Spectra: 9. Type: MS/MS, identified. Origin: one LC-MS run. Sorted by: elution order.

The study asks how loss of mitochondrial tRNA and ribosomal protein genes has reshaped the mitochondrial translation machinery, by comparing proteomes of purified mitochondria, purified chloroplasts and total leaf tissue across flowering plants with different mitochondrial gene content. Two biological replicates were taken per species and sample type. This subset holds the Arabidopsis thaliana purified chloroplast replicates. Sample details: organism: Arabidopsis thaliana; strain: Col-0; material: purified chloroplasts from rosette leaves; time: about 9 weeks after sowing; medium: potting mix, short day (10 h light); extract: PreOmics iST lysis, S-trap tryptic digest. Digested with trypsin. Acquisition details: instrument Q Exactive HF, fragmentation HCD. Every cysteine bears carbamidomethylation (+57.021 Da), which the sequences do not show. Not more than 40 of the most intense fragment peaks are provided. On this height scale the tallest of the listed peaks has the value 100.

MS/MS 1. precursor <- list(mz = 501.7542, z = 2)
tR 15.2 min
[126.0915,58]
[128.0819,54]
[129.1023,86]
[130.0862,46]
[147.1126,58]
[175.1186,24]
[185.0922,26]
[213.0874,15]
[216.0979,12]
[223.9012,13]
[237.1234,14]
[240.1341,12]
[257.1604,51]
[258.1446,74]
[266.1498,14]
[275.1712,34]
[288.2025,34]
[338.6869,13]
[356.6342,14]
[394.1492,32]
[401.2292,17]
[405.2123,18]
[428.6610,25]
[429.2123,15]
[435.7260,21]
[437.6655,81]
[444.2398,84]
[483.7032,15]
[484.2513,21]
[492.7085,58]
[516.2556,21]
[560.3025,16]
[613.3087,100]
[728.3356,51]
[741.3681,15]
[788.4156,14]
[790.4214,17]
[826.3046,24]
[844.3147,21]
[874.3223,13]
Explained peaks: 147.11 is y1 | 275.17 is y2 | 790.42 is y6 | 444.24 is y7^2+ | 213.09 is b2 | 516.26 is b4 | 613.31 is b5 | 728.34 is b6 | 129.10 is y1-H2O | 130.09 is y1-NH3 | 257.16 is y2-H2O | 258.14 is y2-NH3 | 435.73 is y7-NH3^2+ | 185.09 is a2 | 401.23 is internal PFR | 741.37 is internal PFRPDQ
Interpretation: DPFRPDQK (0.99)
Molecular formula: C44H67N13O14

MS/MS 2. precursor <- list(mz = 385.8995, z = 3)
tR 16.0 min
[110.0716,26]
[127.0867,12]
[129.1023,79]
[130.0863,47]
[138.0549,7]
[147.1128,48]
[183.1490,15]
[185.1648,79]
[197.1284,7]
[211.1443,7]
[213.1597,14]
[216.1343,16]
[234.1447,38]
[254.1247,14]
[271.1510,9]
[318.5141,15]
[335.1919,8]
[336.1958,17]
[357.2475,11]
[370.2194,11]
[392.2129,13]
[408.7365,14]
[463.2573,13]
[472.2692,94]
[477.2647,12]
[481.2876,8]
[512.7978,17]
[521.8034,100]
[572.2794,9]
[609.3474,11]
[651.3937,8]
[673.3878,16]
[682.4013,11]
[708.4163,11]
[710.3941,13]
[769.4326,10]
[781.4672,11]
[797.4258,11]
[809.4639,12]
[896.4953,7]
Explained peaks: 147.11 is y1 | 234.14 is y2 | 335.19 is y3 | 392.21 is y4 | 673.39 is y7 | 472.27 is y9^2+ | 521.80 is y10^2+ | 213.16 is b2 | 129.10 is y1-H2O | 130.09 is y1-NH3 | 216.13 is y2-H2O | 512.80 is y10-H2O^2+ | 185.16 is a2 | 183.15 is internal PL-CO | 211.14 is internal PL | 271.15 is internal NR | 370.22 is internal VNR | 481.29 is internal NRPL
Interpretation: IVNRPLAGTSK (0.99)
Molecular formula: C50H90N16O15

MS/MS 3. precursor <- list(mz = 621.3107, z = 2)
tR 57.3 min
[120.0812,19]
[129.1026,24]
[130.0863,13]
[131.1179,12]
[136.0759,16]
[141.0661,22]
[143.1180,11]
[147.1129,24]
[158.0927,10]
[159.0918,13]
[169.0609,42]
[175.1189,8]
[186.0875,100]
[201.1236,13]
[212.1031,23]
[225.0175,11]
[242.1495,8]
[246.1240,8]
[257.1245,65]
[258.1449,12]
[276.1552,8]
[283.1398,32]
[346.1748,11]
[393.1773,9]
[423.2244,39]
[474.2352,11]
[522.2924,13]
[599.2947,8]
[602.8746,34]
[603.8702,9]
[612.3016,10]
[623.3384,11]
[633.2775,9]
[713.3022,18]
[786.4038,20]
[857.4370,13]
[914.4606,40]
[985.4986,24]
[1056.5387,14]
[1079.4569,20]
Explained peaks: 147.11 is y1 | 276.16 is y2 | 423.22 is y3 | 522.29 is y4 | 623.34 is y5 | 786.40 is y6 | 857.44 is y7 | 914.46 is y8 | 985.50 is y9 | 1056.54 is y10 | 186.09 is b2 | 257.12 is b3 | 129.10 is y1-H2O | 130.09 is y1-NH3 | 258.14 is y2-H2O | 169.06 is b2-NH3 | 158.09 is a2 | 612.30 is precursor-H2O^2+ | 201.12 is internal TV | 393.18 is internal GAYT | 120.08 is imm F | 136.08 is imm Y
Interpretation: ANAAGAYTVFEK (0.99)
Molecular formula: C56H84N14O18

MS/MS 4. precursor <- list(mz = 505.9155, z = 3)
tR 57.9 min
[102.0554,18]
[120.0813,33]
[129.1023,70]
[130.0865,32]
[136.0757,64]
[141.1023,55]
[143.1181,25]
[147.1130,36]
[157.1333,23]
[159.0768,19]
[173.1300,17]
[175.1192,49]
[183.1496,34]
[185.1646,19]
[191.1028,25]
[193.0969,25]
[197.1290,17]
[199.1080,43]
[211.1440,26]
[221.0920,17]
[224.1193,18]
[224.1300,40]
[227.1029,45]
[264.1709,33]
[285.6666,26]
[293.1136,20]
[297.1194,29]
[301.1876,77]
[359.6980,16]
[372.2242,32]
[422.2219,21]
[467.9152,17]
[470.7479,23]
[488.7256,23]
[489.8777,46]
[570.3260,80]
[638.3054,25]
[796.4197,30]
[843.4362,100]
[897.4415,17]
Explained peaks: 147.11 is y1 | 301.19 is y3 | 372.22 is y4 | 570.33 is y6 | 285.67 is y6^2+ | 796.42 is y8 | 129.10 is y1-H2O | 130.09 is y1-NH3 | 297.12 is b3-H2O | 102.06 is a1 | 136.08 is imm Y
Interpretation: EQGYEIPEPTAPGK (0.90)
Molecular formula: C67H102N16O24

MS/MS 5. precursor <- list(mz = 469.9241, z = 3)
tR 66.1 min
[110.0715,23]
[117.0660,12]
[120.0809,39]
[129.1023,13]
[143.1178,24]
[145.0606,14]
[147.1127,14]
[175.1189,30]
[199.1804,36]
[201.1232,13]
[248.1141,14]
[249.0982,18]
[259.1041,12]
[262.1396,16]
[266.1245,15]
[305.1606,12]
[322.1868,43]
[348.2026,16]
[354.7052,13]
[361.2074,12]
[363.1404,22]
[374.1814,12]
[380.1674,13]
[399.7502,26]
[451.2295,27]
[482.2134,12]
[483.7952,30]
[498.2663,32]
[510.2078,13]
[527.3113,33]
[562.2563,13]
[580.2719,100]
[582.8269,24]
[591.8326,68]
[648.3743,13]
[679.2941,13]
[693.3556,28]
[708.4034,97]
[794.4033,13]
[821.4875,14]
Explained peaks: 147.11 is y1 | 262.14 is y2 | 361.21 is y3 | 498.27 is y4 | 708.40 is y6 | 354.71 is y6^2+ | 821.49 is y7 | 129.10 is y1-H2O | 259.10 is internal SGGG | 348.20 is internal PIH | 110.07 is imm H
Interpretation: AGISGGGSLPIHVDK (0.90)
Molecular formula: C61H102N18O20
Another precursor seems to contribute: QHNFSTIEEFR/3 at m/z 469.89, with 175.12 is y1 | 266.12 is b2 | 322.19 is y2 | 380.17 is b3 | 451.23 is y3 | 580.27 is y4 | 693.36 is y5 | 794.40 is y6

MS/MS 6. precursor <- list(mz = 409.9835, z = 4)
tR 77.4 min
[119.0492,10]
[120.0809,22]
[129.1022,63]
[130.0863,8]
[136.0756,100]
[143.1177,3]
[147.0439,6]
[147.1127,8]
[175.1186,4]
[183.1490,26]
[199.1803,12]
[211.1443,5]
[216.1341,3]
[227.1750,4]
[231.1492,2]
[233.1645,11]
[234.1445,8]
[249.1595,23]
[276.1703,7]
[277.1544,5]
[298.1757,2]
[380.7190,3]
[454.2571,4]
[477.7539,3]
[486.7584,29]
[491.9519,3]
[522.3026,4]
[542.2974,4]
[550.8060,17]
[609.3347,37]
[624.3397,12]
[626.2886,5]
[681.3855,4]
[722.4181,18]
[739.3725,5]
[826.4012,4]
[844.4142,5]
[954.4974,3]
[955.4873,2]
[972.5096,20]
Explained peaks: 147.11 is y1 | 234.14 is y2 | 380.72 is y6^2+ | 972.51 is y8 | 486.76 is y8^2+ | 550.81 is y9^2+ | 624.34 is y10^2+ | 454.26 is y11^3+ | 491.95 is y12^3+ | 277.15 is b2 | 129.10 is y1-H2O | 130.09 is y1-NH3 | 216.13 is y2-H2O | 954.50 is y8-H2O | 955.49 is y8-NH3 | 477.75 is y8-H2O^2+ | 542.30 is y9-NH3^2+ | 249.16 is a2 | 199.18 is internal LL-CO | 227.18 is internal LL | 276.17 is internal FK | 626.29 is internal PDRQE | 739.37 is internal PDRQEL | 120.08 is imm F | 136.08 is imm Y
Interpretation: YLLFKPDRQELSK (0.99)
Molecular formula: C76H121N19O21

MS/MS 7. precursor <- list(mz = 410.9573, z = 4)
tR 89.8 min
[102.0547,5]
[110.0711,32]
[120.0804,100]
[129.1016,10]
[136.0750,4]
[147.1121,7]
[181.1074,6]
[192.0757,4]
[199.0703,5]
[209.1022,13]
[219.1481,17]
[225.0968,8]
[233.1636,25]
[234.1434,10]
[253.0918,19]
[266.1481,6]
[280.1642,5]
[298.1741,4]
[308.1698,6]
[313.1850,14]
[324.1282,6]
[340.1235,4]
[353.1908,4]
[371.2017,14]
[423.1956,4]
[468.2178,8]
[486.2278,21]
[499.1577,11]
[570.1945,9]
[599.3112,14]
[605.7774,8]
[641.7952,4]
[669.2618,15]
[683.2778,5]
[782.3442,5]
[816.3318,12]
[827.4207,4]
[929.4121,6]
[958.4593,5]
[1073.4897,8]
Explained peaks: 147.11 is y1 | 234.14 is y2 | 371.20 is y3 | 486.23 is y4 | 599.31 is y5 | 827.42 is y7 | 958.46 is y8 | 1073.49 is y9 | 605.78 is y10^2+ | 929.41 is b8 | 129.10 is y1-H2O | 353.19 is y3-H2O | 468.22 is y4-H2O | 233.16 is a2 | 181.11 is internal AH-CO | 209.10 is internal AH | 225.10 is internal HS | 253.09 is internal HD | 308.17 is internal VAH | 324.13 is internal AHD | 340.12 is internal DHS | 423.20 is internal VAHD | 499.16 is internal HDMD | 110.07 is imm H | 120.08 is imm F
Interpretation: LFVAHDMDLIDHSK (0.99)
Molecular formula: C73H113N19O22S

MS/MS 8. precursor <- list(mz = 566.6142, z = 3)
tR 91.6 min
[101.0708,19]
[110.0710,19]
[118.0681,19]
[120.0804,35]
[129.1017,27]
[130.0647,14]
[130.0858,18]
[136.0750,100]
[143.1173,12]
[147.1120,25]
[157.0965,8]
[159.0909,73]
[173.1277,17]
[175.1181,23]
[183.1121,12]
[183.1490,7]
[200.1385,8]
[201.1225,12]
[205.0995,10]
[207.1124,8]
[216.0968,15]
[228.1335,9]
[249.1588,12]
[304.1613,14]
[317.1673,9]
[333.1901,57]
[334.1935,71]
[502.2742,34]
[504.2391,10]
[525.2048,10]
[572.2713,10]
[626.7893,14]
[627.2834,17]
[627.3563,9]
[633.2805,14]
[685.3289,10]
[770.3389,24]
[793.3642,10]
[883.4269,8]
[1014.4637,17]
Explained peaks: 175.12 is y1 | 304.16 is y2 | 504.24 is y4 | 633.28 is y5 | 770.34 is y6 | 883.43 is y7 | 1014.46 is y8 | 685.33 is y11^2+ | 201.12 is b2 | 626.79 is y10-H2O^2+ | 627.28 is y10-NH3^2+ | 183.11 is b2-H2O | 173.13 is a2 | 101.07 is imm Q | 110.07 is imm H
Interpretation: LSQVQQMLHEAEER (0.99)
Molecular formula: C70H116N22O25S

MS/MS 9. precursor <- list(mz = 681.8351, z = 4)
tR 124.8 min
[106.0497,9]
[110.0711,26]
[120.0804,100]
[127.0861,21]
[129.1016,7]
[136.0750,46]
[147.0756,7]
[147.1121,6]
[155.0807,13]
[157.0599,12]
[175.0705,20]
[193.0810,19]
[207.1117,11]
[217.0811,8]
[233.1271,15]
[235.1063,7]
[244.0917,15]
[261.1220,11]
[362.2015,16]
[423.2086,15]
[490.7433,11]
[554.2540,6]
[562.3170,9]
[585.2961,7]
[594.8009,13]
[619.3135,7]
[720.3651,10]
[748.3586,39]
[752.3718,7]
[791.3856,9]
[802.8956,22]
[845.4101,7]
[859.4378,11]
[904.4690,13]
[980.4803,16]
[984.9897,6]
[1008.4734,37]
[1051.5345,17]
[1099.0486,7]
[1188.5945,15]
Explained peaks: 106.05 is y1 | 193.08 is y2 | 155.08 is b2 | 619.31 is b17^3+ | 984.99 is b18^2+ | 1099.05 is b20^2+ | 175.07 is y2-H2O | 127.09 is a2 | 110.07 is imm H | 120.08 is imm F
Interpretation: GPLNNWATHLSDPLHTTIIDTFSSS (0.90)
Molecular formula: C121H182N32O40